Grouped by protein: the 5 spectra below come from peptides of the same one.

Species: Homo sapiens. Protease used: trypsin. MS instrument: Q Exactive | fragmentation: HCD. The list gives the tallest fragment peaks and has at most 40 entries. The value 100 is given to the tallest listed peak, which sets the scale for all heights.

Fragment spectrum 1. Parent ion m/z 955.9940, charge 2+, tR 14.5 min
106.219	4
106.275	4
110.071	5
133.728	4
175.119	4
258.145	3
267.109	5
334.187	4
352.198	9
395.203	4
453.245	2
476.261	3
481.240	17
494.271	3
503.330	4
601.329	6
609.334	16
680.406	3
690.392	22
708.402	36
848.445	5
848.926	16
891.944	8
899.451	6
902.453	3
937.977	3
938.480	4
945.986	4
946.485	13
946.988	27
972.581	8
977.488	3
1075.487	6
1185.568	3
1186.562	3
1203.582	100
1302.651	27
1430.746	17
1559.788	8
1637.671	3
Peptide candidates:
1. ITHEKVPEESEELRSK: near certain, 99%
Peak identities:
Imm-H: 110.071
EK internal: 258.145
HE internal: 267.109
b3-H2O: 334.187
b3: 352.198
HEK internal: 395.203
a4: 453.245
b4: 481.240
HEKV internal: 494.271
y4: 503.330
b5: 609.334
a6: 680.406
b6-H2O: 690.392
b6: 708.402
y7: 848.445
y14^2: 848.926
y15^2: 899.451
p-H2O^2: 946.988
y8: 977.488
y10-H2O: 1185.568
y10-NH3: 1186.562
y10: 1203.582
y11: 1302.651
y12: 1430.746
y13: 1559.788

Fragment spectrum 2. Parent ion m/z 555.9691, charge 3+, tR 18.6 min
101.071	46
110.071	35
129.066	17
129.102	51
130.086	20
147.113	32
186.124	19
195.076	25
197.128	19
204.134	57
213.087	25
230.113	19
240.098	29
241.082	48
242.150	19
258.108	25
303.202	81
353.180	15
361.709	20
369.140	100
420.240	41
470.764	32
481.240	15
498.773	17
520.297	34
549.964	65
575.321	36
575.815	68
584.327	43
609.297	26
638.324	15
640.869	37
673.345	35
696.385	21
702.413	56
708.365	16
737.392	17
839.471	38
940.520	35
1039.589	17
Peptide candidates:
1. QEQIQVTHGKVDVGK: near certain, 99%
Peak identities:
a1: 101.071
Imm-H: 110.071
y1-H2O: 129.102
y1-NH3: 130.086
y1: 147.113
y2-H2O: 186.124
y2: 204.134
a2: 230.113
b2-H2O: 240.098
b2-NH3: 241.082
QI internal: 242.150
b2: 258.108
y3: 303.202
b3-NH3: 369.140
y8^2: 420.240
y9^2: 470.764
b4-H2O: 481.240
y10^2: 520.297
p-H2O^3: 549.964
y11-H2O^2: 575.321
y11-NH3^2: 575.815
y11^2: 584.327
b5-H2O: 609.297
y12^2: 640.869
b12-H2O^2: 673.345
y13-NH3^2: 696.385
y7: 702.413
b6-H2O: 708.365
y8: 839.471
y9: 940.520
y10: 1039.589

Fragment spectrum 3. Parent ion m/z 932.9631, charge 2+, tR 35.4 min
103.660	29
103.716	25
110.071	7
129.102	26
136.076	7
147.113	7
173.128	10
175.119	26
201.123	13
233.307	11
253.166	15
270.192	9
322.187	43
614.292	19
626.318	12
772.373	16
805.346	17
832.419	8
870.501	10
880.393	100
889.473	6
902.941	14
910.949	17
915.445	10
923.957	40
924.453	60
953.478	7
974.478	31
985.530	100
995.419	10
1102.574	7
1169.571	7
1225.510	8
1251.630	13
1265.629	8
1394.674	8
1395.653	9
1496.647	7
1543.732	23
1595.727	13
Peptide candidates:
1. LRVTGLTEDHEYEFR: near certain, 99%
Peak identities:
Imm-H: 110.071
Imm-Y: 136.076
VT-CO internal: 173.128
y1: 175.119
VT internal: 201.123
b2-NH3: 253.166
b2: 270.192
y2: 322.187
y4: 614.292
b11^2: 626.318
b13^2: 772.373
b8: 870.501
y6: 880.393
p-H2O^2: 923.957
p-NH3^2: 924.453
b9: 985.530
y7: 995.419
y9: 1225.510
b11: 1251.630
b13: 1543.732
y13: 1595.727

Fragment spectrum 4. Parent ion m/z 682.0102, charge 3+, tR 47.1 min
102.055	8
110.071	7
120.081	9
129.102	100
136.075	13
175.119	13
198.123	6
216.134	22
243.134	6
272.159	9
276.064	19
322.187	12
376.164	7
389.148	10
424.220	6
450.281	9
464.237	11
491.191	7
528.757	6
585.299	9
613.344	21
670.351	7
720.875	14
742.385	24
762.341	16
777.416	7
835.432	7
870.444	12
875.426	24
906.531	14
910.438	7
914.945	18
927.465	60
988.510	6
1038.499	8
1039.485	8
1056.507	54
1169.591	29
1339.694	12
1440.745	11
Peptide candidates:
1. SKC[Carbamidomethyl]DITGLLEGQEYKFR: near certain, 99%
Peak identities:
Imm-E: 102.055
Imm-F: 120.081
Imm-Y: 136.075
y1: 175.119
b2-H2O: 198.123
b2: 216.134
LE internal: 243.134
ITG internal: 272.159
C[Carbamidomethyl]D internal: 276.064
y2: 322.187
b3: 376.164
C[Carbamidomethyl]DI internal: 389.148
y3: 450.281
y7^2: 464.237
b4: 491.191
y8^2: 528.757
y9^2: 585.299
y4: 613.344
y11^2: 670.351
y12^2: 720.875
y5: 742.385
b7: 762.341
y13^2: 777.416
y6: 870.444
b8: 875.426
y7-NH3: 910.438
y15^2: 914.945
y7: 927.465
b9: 988.510
y8-H2O: 1038.499
y8-NH3: 1039.485
y8: 1056.507
y9: 1169.591
y11: 1339.694
y12: 1440.745

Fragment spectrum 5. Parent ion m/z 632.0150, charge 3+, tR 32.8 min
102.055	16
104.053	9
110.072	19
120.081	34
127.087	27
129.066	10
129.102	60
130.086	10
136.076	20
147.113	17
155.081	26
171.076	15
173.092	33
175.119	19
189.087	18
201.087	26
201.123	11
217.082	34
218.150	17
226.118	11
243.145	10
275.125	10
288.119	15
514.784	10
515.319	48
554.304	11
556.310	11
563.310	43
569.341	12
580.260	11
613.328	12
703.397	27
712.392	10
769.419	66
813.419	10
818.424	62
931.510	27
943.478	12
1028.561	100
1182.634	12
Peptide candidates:
1. AENKIGVGPPLDSTPTVAK: near certain, 99%
Peak identities:
Imm-E: 102.055
GP-CO internal: 127.087
y1-H2O: 129.102
y1-NH3: 130.086
y1: 147.113
GP internal: 155.081
ST-H2O internal: 171.076
a2: 173.092
ST internal: 189.087
b2: 201.087
y2-NH3: 201.123
y2: 218.150
NK internal: 243.145
y10^2: 514.784
y5: 515.319
y11-H2O^2: 554.304
b5: 556.310
y11^2: 563.310
b6: 613.328
y7: 703.397
b7: 712.392
b8: 769.419
y8: 818.424
y9: 931.510
y10: 1028.561
y12: 1182.634

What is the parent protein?
Titin (TTN, Q8WZ42).